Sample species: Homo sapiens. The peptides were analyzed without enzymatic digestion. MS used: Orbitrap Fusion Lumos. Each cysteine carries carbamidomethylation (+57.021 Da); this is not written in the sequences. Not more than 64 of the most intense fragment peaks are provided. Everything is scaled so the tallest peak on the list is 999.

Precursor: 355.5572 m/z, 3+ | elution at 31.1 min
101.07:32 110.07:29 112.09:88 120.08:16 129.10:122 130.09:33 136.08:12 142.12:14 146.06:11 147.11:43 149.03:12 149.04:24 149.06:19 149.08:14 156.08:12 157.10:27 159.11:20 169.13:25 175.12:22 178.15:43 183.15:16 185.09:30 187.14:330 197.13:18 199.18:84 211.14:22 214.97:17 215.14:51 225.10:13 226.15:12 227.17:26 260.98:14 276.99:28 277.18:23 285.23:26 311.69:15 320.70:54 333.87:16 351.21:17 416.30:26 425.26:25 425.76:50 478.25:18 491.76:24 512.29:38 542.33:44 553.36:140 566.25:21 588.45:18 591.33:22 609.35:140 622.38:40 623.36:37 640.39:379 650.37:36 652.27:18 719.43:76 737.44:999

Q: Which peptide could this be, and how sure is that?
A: TLLPSHRLK (0.99)

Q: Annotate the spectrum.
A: 110.07 imm H; 112.09 imm R-NH3; 129.10 y1-H2O; 130.09 y1-NH3; 147.11 y1; 157.10 int(PS-CO); 183.15 int(LP-CO); 185.09 int(PS); 187.14 a2; 197.13 b2-H2O; 199.18 int(LL-CO); 211.14 int(LP); 215.14 b2; 225.10 int(SH); 227.17 int(LL); 277.18 y4 2+; 311.69 y5-H2O 2+; 320.70 y5 2+; 416.30 y3; 425.76 y7 2+; 478.25 int(PSHR); 553.36 y4; 591.33 int(PSHRL); 622.38 y5-H2O; 623.36 y5-NH3; 640.39 y5; 719.43 y6-H2O; 737.44 y6